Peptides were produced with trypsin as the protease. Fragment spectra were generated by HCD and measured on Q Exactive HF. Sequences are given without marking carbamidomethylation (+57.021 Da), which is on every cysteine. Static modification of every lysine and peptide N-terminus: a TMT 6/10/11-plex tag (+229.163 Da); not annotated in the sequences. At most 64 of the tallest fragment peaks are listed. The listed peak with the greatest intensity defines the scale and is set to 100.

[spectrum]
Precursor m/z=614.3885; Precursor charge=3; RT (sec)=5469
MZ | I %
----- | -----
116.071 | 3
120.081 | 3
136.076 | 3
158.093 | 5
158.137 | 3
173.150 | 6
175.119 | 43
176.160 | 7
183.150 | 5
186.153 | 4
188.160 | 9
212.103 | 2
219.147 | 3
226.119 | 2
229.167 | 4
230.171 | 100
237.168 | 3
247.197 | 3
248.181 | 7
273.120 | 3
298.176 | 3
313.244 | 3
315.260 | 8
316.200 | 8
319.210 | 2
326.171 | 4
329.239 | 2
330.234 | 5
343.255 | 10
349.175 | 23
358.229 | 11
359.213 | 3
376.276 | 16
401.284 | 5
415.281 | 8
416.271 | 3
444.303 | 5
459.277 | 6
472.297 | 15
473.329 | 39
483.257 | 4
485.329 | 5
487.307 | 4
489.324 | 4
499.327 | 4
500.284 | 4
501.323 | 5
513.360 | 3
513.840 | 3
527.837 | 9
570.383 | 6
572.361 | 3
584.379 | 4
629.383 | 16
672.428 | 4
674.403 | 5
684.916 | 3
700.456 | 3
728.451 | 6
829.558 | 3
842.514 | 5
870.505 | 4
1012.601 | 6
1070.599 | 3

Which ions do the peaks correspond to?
{"y1 +K": 376.28, "y2 +P": 473.33, "y2²⁺": 237.17, "y4 +SN": 674.40, "y8": 1012.60, "b1 +I": 343.26, "b2 +E": 472.30, "b3 +K": 829.56, "b3²⁺": 415.28, "b5²⁺ +PA": 499.33, "b6²⁺ +G": 527.84, "b7²⁺ +I": 584.38, "b9²⁺ +SN": 684.92, "a1": 315.26, "a2": 444.30, "internal PAG": 226.12, "cleaved tag": 230.17}

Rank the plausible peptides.
IEKPAGISNPK (near certain, 99%)